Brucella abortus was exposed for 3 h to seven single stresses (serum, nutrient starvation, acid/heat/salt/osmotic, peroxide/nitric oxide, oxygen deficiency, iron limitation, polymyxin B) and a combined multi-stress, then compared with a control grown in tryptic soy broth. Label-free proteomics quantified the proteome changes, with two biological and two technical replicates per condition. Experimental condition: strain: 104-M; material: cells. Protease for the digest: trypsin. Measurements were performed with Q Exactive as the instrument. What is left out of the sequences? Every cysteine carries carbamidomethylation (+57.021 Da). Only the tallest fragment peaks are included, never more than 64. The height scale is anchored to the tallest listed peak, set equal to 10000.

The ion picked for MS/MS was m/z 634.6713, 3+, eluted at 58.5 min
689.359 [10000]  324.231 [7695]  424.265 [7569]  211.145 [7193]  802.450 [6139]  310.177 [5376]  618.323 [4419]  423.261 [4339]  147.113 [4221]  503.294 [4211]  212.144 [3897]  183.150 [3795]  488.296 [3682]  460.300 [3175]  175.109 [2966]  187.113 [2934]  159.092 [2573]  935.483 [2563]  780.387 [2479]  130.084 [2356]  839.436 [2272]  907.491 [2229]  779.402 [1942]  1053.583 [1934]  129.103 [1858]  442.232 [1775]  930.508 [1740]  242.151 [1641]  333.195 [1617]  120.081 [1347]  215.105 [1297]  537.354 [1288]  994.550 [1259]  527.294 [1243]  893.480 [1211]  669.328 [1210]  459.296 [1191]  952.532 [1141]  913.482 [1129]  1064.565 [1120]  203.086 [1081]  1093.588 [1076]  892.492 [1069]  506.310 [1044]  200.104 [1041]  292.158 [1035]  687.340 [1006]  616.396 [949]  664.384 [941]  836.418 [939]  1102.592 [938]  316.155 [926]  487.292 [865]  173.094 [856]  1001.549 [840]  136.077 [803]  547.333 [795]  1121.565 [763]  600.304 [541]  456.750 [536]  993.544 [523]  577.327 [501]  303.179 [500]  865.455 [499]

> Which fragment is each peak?
303.179  y2
503.294  y4
618.323  y5
689.359  y6
802.450  y7
930.508  y8
1001.549  y9
1102.592  y10
242.151  b2
600.304  b5
687.340  b6
913.482  y8-NH3
456.750  y8-H2O++
669.328  b6-H2O
316.155  internal-DSI

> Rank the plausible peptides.
LQTQESITAQIADSIQR (0.99)

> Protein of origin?
GTP cyclohydrolase 1 (folE, Q57D61), residues 142 to 158.

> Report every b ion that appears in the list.
b2, b5 and b6.

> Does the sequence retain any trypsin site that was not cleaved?
None.